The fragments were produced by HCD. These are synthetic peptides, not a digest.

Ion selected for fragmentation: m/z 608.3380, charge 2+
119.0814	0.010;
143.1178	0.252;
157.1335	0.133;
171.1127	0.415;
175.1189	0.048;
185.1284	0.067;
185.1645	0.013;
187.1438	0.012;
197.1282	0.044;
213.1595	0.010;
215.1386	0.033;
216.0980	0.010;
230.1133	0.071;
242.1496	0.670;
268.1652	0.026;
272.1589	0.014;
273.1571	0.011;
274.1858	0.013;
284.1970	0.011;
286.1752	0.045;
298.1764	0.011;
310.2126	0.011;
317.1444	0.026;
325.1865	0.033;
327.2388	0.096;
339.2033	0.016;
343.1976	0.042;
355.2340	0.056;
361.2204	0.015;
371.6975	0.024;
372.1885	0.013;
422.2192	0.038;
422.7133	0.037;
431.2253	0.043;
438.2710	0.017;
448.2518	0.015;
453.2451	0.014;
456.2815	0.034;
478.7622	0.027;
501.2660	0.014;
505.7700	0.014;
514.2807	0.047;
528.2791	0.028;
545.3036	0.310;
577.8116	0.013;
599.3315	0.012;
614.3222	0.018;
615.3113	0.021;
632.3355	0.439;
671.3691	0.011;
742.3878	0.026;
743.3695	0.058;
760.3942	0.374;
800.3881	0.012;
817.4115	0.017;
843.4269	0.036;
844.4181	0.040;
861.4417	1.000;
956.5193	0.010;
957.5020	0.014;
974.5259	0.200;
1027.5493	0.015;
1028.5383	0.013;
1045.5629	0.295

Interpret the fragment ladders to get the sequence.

The neutral mass calculated from the precursor m/z 608.3380 and charge 2+ is 1214.661 Da.

For the y series, read from the C-terminus and start from water plus a proton (19.018):
y1 175.1189: +156.1011 = R
y2 274.1858: +99.0669 = V
y3 361.2204: +87.0346 = S
y4 448.2518: +87.0314 = S
y5 545.3036: +97.0518 = P
y6 632.3355: +87.0319 = S
y7 760.3942: +128.0587 = Q
y8 861.4417: +101.0475 = T
y9 974.5259: +113.0842 = L/I
y10 1045.5629: +71.0370 = A
Spacing between the final y ion and MH+: 170.11 = a gap consistent with A + V, or G + L/I

Beginning at a proton (1.007), read the b ions from the N-terminus:
b2 171.1127: +170.1054 = a gap consistent with A + V, or G + L/I
b3 242.1496: +71.0369 = A
b4 355.2340: +113.0844 = L/I
b5 456.2815: +101.0475 = T
b7 671.3691: +215.0876 = a gap consistent with N + T, or Q + S

Together the steps give <170.1054>ALTQSPSSVR, with each open stretch written as its mass. Each L may be isoleucine.

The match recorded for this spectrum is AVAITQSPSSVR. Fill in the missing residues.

Gap 170.1054 -> AV (170.106)
Its calculated mass is 1214.662 Da, and the precursor gives 1214.661.

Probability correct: 99%
Fragment assignments: 175.1189 -> y1; 274.1858 -> y2; 361.2204 -> y3; 448.2518 -> y4; 545.3036 -> y5; 632.3355 -> y6; 760.3942 -> y7; 861.4417 -> y8; 431.2253 -> y8²⁺; 974.5259 -> y9; 1045.5629 -> y10; 171.1127 -> b2; 242.1496 -> b3; 355.2340 -> b4; 456.2815 -> b5; 671.3691 -> b7; 528.2791 -> y5-NH3; 614.3222 -> y6-H2O; 615.3113 -> y6-NH3; 742.3878 -> y7-H2O; 743.3695 -> y7-NH3; 371.6975 -> y7-H2O²⁺; 372.1885 -> y7-NH3²⁺; 843.4269 -> y8-H2O; 844.4181 -> y8-NH3; 422.2192 -> y8-H2O²⁺; 422.7133 -> y8-NH3²⁺; 956.5193 -> y9-H2O; 957.5020 -> y9-NH3; 478.7622 -> y9-H2O²⁺; 1027.5493 -> y10-H2O; 1028.5383 -> y10-NH3; 514.2807 -> y10-H2O²⁺; 438.2710 -> b5-H2O; 143.1178 -> a2; 327.2388 -> a4; 599.3315 -> precursor-H2O²⁺; 157.1335 -> AI-CO internal; 185.1284 -> AI internal; 187.1438 -> IT-CO internal; 197.1282 -> IT-H2O internal; 215.1386 -> IT internal; 216.0980 -> QS internal; 230.1133 -> TQ internal; 268.1652 -> AIT-H2O internal; 284.1970 -> VAI internal; 286.1752 -> AIT internal; 317.1444 -> TQS internal; 325.1865 -> ITQ-H2O internal; 343.1976 -> ITQ internal